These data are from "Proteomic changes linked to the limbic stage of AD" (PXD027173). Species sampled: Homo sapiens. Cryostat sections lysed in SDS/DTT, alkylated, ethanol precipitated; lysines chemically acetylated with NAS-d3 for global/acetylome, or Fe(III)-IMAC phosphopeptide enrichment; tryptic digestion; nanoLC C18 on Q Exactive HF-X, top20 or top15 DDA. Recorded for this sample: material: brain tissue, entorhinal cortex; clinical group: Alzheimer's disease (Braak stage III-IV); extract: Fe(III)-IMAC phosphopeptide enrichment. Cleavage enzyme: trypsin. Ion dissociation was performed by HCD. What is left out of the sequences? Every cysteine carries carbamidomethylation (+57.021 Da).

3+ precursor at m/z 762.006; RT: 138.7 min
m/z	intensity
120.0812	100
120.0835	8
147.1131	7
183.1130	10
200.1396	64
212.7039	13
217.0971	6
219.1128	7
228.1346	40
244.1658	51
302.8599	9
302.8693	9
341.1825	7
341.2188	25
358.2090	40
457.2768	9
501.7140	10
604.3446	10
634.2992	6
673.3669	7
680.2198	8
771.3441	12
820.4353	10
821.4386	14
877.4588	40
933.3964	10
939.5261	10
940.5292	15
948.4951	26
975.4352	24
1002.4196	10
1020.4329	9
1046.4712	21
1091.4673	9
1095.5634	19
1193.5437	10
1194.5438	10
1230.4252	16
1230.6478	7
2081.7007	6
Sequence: NLIDSM[Oxidation]DQSAFAGFS[Phospho]FVNPK (firm, 99%)
Modifications: oxidation on M6 and phosphorylation on S15
Chemical formula: C98H147N24O35PS
Monoisotopic mass: 2282.9919 Da
Intensity explained: 80%
Bond coverage: 13 of 19
Measured neutral mass: 2282.996 Da
Ions assigned:
mz,ion
147.1131,y(1)
244.1658,y(2)
358.2090,y(3)
457.2768,y(4)
604.3446,y(5)
771.3441,y(6)
975.4352,y(8)
1046.4712,y(9)
1193.5437,y(10)
228.1346,b(2)
341.2188,b(3)
933.3964,b(8)
1020.4329,b(9)
1091.4673,b(10)
341.1825,y(3)-NH3
673.3669,y(6)-H3PO4
820.4353,y(7)-H3PO4
877.4588,y(8)-H3PO4
948.4951,y(9)-H3PO4
1095.5634,y(10)-H3PO4
1002.4196,b(9)-H2O
200.1396,a(2)
219.1128,internal AF
120.0812,imm. F
1194.5438,y(10) 13C